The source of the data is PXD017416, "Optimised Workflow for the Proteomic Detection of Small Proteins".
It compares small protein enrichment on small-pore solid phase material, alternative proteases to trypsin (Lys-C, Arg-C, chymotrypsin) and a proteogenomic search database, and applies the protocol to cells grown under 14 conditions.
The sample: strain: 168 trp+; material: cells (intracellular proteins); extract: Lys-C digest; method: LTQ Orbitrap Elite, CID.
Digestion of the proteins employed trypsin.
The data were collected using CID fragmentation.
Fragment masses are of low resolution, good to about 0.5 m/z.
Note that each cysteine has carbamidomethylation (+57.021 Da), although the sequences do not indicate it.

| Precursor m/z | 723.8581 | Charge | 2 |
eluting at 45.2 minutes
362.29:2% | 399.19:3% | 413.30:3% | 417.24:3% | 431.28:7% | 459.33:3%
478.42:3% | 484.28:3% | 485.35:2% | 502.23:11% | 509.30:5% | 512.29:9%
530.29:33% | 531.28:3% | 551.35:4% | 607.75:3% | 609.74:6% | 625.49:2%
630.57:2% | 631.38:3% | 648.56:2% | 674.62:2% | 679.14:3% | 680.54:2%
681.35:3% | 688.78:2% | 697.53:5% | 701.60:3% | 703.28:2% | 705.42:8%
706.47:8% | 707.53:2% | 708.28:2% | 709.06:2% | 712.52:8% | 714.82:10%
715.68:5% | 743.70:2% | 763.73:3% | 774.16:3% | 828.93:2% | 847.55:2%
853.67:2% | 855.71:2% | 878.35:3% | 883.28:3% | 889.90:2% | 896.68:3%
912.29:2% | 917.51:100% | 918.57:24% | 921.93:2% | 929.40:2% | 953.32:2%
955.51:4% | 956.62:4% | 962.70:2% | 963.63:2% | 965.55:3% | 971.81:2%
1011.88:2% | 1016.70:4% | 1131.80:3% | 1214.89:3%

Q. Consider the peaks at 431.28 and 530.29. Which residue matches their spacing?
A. With a residue mass of 99.07, valine (V) matches the gap of 99.01.

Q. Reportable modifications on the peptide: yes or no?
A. No, nothing to report.

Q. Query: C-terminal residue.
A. K = lysine.

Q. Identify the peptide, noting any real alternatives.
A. DLSDVPDPVFSQK
P(correct): 99%

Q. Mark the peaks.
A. 362.29 (y3), 413.30 (b4-H2O), 431.28 (b4), 502.23 (a5), 509.30 (y4), 512.29 (b5-H2O), 530.29 (b5), 531.28 (b5 13C), 705.42 (y6), 714.82 (precursor-H2O++), 917.51 (y8), 918.57 (y8 13C)

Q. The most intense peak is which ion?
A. Peak at m/z 917.51, assigned y8: the last 8 residues (PDPVFSQK), charge 1+.

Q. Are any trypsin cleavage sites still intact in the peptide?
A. None present.